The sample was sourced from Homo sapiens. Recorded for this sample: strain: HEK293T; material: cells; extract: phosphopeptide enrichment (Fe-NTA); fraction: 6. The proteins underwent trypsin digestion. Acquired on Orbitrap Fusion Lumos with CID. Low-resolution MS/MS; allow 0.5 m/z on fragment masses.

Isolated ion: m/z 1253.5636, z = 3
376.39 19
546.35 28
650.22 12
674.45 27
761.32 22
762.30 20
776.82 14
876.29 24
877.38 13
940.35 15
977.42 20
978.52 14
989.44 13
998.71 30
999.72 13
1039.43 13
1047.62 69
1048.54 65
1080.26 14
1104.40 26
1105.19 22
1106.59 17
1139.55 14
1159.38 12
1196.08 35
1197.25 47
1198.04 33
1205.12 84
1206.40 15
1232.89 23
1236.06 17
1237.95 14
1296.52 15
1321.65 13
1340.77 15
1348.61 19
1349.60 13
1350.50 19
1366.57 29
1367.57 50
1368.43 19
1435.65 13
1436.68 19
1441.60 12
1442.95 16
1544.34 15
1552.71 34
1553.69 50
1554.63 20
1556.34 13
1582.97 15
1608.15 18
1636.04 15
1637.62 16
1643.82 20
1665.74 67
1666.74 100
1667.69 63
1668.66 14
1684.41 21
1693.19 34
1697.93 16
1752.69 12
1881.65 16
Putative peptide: (tmt)-WAYNNSDGGTAWISQES(ph)FDVDETDSGAGLK(tmt)
Estimated probability: 70%
Runners-up: (tmt)-WAYNNSDGGTAWIS(ph)QESFDVDETDSGAGLK(tmt) - 25%
Observed mass: 3757.669 Da
Assigned peaks under the best match: {"y3": 546.35, "b3": 650.22, "y5": 674.45, "y6": 761.32, "b12^2": 776.82, "y15^2": 940.35, "y8": 977.42, "y8 isotope": 978.52, "y17-98^2": 998.71, "y17^2": 1047.62, "y18^2": 1104.40, "y9": 1106.59, "y19^2": 1197.25, "y20^2": 1232.89, "b11-18 or y24-98^2": 1348.61, "b11": 1366.57, "y12": 1435.65, "y25^2": 1441.60, "b12": 1552.71, "b13": 1665.74, "b14": 1752.69}